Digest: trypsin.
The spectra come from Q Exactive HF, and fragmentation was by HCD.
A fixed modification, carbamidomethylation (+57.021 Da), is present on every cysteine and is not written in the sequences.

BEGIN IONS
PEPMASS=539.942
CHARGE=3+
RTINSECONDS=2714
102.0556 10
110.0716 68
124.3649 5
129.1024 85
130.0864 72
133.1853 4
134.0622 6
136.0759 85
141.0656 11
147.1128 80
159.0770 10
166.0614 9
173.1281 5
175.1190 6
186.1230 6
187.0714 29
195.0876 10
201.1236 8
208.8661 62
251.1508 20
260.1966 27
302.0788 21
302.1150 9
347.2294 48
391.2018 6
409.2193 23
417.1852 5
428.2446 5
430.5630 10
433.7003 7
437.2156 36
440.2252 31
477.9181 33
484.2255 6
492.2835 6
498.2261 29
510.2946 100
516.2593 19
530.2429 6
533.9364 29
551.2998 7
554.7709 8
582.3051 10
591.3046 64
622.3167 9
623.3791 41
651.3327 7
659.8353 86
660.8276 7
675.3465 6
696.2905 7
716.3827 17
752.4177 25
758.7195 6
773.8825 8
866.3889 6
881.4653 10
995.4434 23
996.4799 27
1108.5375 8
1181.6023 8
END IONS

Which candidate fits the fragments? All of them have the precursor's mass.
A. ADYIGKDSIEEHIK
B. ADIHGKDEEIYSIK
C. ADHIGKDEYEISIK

Option: B; peptide: ADIHGKDEEIYSIK.

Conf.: firm
Peak annotations: 147.1128 [y1]; 260.1966 [y2]; 347.2294 [y3]; 510.2946 [y4]; 623.3791 [y5]; 752.4177 [y6]; 881.4653 [y7]; 996.4799 [y8]; 1181.6023 [y10]; 591.3046 [y10++]; 659.8353 [y11++]; 440.2252 [y11+++]; 716.3827 [y12++]; 477.9181 [y12+++]; 773.8825 [y13++]; 516.2593 [y13+++]; 187.0714 [b2]; 437.2156 [b4]; 866.3889 [b8]; 433.7003 [b8++]; 995.4434 [b9]; 498.2261 [b9++]; 1108.5375 [b10]; 554.7709 [b10++]; 129.1024 [y1-H2O]; 130.0864 [y1-NH3]; 492.2835 [y4-H2O]; 582.3051 [y10-H2O++]; 651.3327 [y11-NH3++]; 159.0770 [a2]; 409.2193 [a4]; 533.9364 [precursor-H2O+++]; 173.1281 [internal SI-CO]; 186.1230 [internal GK]; 195.0876 [internal HG]; 201.1236 [internal SI]; 251.1508 [internal IH]; 102.0556 [immonium E]; 110.0716 [immonium H]; 136.0759 [immonium Y]